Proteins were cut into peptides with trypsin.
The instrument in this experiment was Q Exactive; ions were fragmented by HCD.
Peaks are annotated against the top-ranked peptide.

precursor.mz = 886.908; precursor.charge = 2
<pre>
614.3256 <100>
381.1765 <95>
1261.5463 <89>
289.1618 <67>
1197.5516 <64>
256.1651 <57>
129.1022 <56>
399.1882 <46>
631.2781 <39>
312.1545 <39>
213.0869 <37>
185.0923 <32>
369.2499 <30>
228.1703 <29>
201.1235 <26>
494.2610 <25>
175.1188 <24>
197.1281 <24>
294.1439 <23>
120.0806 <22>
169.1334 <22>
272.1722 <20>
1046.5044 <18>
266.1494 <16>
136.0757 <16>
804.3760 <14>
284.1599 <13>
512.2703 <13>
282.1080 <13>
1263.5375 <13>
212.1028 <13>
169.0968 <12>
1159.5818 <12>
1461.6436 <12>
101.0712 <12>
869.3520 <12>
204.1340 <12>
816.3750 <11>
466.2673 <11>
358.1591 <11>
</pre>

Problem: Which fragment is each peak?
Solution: y1 +R at 175.12 | y2 +N at 289.16 | y5 +PLD at 614.33 | y11 at 1261.55 | y11++ at 631.28 | b2 +DP at 213.09 | b3 +V at 312.15 | b4 +S at 399.19 | b5 +L at 512.27 | y11-CH4SO at 1197.55 | b3-H2O at 294.14 | b4-H2O at 381.18 | b5-H2O at 494.26 | a2 at 185.09 | a3 at 284.16 | int. PV-CO at 169.13 | int. PV at 197.13 | int. SL at 201.12 | int. PN at 212.10

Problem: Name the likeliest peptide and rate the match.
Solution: DPVSLPNSM[Oxidation]SDPLDNR
Estimated confidence: secure, 99%
Competing matches: -

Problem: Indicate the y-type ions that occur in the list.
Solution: y1, y2, y5 and y11.